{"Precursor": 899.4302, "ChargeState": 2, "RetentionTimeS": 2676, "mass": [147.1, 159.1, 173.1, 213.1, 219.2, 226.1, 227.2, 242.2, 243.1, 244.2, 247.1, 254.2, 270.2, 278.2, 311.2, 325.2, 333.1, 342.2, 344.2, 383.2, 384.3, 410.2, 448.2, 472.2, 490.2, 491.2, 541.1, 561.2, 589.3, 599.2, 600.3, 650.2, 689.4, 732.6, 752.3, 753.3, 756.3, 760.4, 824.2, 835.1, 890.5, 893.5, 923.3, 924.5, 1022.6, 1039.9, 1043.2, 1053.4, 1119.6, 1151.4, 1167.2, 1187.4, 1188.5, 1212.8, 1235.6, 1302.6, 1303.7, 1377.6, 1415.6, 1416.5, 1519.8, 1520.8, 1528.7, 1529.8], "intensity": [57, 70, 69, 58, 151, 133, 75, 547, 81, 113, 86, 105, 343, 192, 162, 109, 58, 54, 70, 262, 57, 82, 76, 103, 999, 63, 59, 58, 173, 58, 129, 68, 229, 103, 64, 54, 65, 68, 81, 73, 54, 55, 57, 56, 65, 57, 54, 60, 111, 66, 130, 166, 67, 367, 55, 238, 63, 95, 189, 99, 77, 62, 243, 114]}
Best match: (cam)-VILLDGSEYTC(cam)DVEK
Assignment confidence: likely, 65%
Precursor neutral mass: 1796.846 Da
Marked peaks:
490.2 y4
242.2 a2
270.2 b2
383.2 b3
1528.7 y13
1302.6 y11
1415.6 y12
1187.4 y10
1529.8 y13+i
472.2 y4-H2O
1416.5 y12+i
650.2 y5
1188.5 y10+i
491.2 y4+i
1303.7 y11+i
147.1 y1
384.3 b3+i
890.5 prec-H2O(2+)
1043.2 y8

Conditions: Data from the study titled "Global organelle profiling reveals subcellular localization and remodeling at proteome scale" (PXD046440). Species listed for the study: Homo sapiens and Human coronavirus OC43. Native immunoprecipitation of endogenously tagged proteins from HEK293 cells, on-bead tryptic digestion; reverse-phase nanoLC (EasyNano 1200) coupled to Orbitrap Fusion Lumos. Recorded for this sample: strain: HEK293; material: cells. The enzyme used for digestion was trypsin. Tandem mass spectra were obtained on Orbitrap Fusion Lumos by means of HCD fragmentation. Expect fragment mass errors of up to 0.5 m/z.